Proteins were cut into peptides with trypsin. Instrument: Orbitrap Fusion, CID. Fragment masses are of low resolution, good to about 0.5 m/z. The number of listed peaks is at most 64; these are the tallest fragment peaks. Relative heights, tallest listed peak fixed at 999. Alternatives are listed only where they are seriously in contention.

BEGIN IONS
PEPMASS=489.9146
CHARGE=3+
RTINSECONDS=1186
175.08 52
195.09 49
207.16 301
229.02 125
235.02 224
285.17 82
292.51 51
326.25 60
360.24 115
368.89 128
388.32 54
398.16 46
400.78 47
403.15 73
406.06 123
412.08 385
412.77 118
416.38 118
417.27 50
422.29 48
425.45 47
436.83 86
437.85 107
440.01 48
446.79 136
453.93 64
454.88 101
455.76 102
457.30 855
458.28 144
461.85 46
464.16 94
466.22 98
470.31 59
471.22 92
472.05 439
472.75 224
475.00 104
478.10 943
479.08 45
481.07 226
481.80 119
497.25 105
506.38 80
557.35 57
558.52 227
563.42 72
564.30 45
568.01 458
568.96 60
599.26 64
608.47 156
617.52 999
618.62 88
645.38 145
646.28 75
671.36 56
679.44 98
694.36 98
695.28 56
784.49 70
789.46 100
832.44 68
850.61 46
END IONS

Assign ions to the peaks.
175.08 [y1 +R]; 360.24 [y3 +AN]; 457.30 [y4 +P]; 645.38 [y6 +ST]; 789.46 [y8 +GS]; 568.01 [y11^2 +HAH]; 617.52 [y12^2 +V]; 235.02 [b2 +SF]; 471.22 [b4 +VH]; 679.44 [b6 +AH]; 368.89 [b7^2 +G]; 455.76 [b9^2 +SS]; 506.38 [b10^2 +T]; 608.47 [y12-H2O^2]; 446.79 [b9-H2O^2]; 497.25 [b10-H2O^2]; 207.16 [a2]; 412.08 [y12^3 or b8^2]; 458.28 [y4 M+1]; 646.28 [y6 M+1]

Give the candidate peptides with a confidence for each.
SFVHAHGSSTPANR (firm)

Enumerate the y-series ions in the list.
y1, y3, y4, y6, y8, y11 and y12.

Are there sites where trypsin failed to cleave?
The peptide contains none.

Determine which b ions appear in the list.
b2, b4, b6, b7, b9 and b10.